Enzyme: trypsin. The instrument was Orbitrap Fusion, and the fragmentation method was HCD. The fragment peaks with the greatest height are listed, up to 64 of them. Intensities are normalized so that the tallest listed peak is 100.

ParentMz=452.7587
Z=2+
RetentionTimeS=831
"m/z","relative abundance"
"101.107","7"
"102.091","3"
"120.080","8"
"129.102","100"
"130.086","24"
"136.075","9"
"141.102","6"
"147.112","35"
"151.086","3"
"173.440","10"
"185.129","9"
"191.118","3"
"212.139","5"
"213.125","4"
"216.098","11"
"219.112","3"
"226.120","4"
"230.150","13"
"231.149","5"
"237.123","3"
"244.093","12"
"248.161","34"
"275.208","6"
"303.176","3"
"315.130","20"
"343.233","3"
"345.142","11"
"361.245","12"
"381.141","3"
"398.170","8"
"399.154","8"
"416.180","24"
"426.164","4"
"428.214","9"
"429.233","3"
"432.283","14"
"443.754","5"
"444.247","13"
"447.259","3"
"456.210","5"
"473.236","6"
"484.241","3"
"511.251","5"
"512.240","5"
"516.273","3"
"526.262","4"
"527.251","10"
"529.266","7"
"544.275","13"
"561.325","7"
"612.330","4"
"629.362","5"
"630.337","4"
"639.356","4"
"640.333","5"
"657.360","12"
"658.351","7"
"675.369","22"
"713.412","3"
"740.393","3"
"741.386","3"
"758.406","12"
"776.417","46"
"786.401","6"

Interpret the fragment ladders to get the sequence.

Converting the precursor at m/z 452.7587 (2+) to neutral mass gives 903.503 Da.

y-ion series, C-terminus onward, starting at 19.018 (water plus a proton):
y1 147.112: +128.094 = K
y2 248.161: +101.049 = T
y3 361.245: +113.084 = L/I
y4 432.283: +71.038 = A
y5 561.325: +129.042 = E
y6 675.369: +114.044 = N
y7 776.417: +101.048 = T
Interval from the last y ion to the full peptide (MH+): 128.09 = K

b ions read from the N-terminal end; the starting point is a proton (1.007):
b2 230.150: +229.143 = maybe K + T; order not shown
b4 473.236: +243.086 = maybe D + Q, or E + N, or G + W; order not shown
b5 544.275: +71.039 = A
b6 657.360: +113.085 = L/I
b7 758.406: +101.046 = T
Remaining mass between the last b ion and MH+ - H2O: 128.09 = K

The match is the peptide KTNEALTK. Its calculated mass is 903.503 Da. The ladders do not distinguish L from I.

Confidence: 0.99
Fragment assignments:
ion	m/z
y1-H2O	129.102
y7	776.417
y1	147.112
y2	248.161
y1-NH3	130.086
int(TNEA)	416.180
y6	675.369
int(NEA)	315.130
y4	432.283
b2	230.150
b5	544.275
parent-NH3++	444.247
y3	361.245
b6	657.360
int(NE)	244.093
b7	758.406
int(TN)	216.098
int(TNE)	345.142
b5-NH3	527.251
int(NEAL)	428.214
int(AL)	185.129
y5	561.325
a1	101.107
b4	473.236
b6-NH3	640.333
b2-H2O	212.139
a6	629.362
b4-NH3	456.210
parent-H2O++	443.754
b5-H2O	526.262
b2-NH3	213.125
b4++	237.123
b7-H2O	740.393
b7-NH3	741.386
y3-H2O	343.233